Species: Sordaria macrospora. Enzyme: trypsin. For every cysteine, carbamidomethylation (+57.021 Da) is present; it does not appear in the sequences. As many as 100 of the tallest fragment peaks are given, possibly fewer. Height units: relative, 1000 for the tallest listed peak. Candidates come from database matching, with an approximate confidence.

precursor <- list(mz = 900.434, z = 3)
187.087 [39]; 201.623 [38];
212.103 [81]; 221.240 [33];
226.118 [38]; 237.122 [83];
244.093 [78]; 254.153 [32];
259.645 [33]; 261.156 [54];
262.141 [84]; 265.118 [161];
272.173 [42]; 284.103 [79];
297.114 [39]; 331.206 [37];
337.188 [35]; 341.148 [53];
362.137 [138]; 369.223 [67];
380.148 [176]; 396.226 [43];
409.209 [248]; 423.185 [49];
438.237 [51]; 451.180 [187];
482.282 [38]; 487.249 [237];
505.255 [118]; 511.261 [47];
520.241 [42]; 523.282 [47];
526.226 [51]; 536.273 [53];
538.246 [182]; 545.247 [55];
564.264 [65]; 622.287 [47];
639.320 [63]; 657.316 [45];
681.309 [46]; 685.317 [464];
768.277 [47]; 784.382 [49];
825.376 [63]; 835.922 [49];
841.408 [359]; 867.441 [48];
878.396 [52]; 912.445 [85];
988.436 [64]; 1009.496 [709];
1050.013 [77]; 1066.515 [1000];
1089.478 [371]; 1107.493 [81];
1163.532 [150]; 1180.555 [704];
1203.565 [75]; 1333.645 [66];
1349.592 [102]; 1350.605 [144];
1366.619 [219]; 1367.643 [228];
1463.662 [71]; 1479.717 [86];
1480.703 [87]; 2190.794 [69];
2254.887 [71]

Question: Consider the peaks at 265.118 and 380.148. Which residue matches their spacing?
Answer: Observed 115.030, residue mass 115.027, matched to aspartate (D).

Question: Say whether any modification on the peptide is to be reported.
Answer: None to report.

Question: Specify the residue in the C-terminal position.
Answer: Lysine (K).

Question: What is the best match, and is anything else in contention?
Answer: YTDAINEAQTILWNGPAGVFEFDK (0.99)

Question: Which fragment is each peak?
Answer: 226.118 -> GPA internal | 237.122 -> a2+ | 244.093 -> NE internal | 262.141 -> y2+ | 265.118 -> b2+ | 362.137 -> b3-H2O+ | 380.148 -> b3+ | 409.209 -> y3+ | 423.185 -> a4+ | 451.180 -> b4+ | 505.255 -> y9++ | 520.241 -> y4-H2O+ | 536.273 -> a5+ | 538.246 -> y4+ | 564.264 -> b5+ | 685.317 -> y5+ | 784.382 -> y6+ | 841.408 -> y7+ | 878.396 -> b8+ | 912.445 -> y8+ | 988.436 -> b9-H2O+ | 1009.496 -> y9+ | 1066.515 -> y10+ | 1089.478 -> b10-H2O+ | 1107.493 -> b10+ | 1163.532 -> y11-NH3+ | 1180.555 -> y11+ | 1203.565 -> b11-NH3+ | 1333.645 -> b12+ | 1349.592 -> y12-NH3+ | 1350.605 -> y12-NH3+ isotope | 1366.619 -> y12+ | 1479.717 -> y13+

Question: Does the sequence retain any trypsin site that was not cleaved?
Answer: None were missed.